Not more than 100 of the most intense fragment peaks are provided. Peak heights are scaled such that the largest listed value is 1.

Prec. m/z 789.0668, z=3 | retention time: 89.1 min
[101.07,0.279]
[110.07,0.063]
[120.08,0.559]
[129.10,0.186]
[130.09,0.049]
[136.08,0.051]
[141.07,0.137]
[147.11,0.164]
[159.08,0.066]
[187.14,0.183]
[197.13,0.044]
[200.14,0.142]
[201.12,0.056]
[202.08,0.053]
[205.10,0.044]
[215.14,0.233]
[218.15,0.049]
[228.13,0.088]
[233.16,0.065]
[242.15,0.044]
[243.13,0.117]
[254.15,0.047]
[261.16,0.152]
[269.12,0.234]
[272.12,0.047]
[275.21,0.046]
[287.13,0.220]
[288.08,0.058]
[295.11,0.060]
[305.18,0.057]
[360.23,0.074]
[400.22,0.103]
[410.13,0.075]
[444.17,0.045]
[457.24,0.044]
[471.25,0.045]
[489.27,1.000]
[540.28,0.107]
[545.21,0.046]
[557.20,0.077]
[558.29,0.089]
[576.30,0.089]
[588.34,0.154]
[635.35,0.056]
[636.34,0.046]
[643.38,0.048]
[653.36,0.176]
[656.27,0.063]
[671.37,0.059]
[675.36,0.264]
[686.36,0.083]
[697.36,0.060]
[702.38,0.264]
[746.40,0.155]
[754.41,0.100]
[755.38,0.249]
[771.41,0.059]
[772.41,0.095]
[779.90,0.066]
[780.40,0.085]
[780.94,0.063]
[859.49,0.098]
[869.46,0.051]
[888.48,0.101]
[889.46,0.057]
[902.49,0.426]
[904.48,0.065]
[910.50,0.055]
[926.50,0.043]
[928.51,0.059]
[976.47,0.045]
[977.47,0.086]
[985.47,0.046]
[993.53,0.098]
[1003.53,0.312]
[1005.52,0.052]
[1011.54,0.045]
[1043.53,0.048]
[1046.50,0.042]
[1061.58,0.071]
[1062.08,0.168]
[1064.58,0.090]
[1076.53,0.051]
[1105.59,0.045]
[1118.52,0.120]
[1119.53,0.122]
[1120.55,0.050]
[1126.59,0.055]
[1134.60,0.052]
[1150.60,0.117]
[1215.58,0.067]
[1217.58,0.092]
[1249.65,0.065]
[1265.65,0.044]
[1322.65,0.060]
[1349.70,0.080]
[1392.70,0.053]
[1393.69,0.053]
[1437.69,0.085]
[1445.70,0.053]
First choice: GTQLGTITGVDGDFTLSNVPSSAK, 99%
Backbone bonds with an ion: 19 of 23; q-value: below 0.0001; Observed mass: 2364.179 Da
Fragment matches:
imm. Q 101.07
imm. F 120.08
y(1)-H2O 129.10
y(1)-NH3 130.09
b(2)-H2O 141.07
y(1) 147.11
b(2) 159.08
int. TI-CO 187.14
int. VP 197.13
y(2)-H2O 200.14
y(2)-NH3 201.12
int. SN 202.08
int. TI 215.14
y(2) 218.15
int. QL 242.15
b(3)-H2O 269.12
int. GVD 272.12
b(3) 287.13
int. DGD 288.08
y(3) 305.18
b(4) 400.22
b(5) 457.24
y(5)-H2O 471.25
y(5) 489.27
b(6)-H2O 540.28
b(6) 558.29
y(6) 588.34
a(7) 643.38
b(7)-H2O 653.36
b(7) 671.37
y(7) 702.38
b(8)-H2O 754.41
b(8)-NH3 755.38
y(8)-H2O 771.41
b(8) 772.41
y(9) 902.49
b(10)-H2O 910.50
b(10) 928.51
y(10) 1003.53
b(11) 1043.53
y(11) 1150.60
b(13) 1215.58
y(12) 1265.65
y(13) 1322.65
y(14) 1437.69
b(15)-H2O 1445.70

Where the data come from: Protease: trypsin. Spectra from Orbitrap Exploris 480, fragmentation method HCD.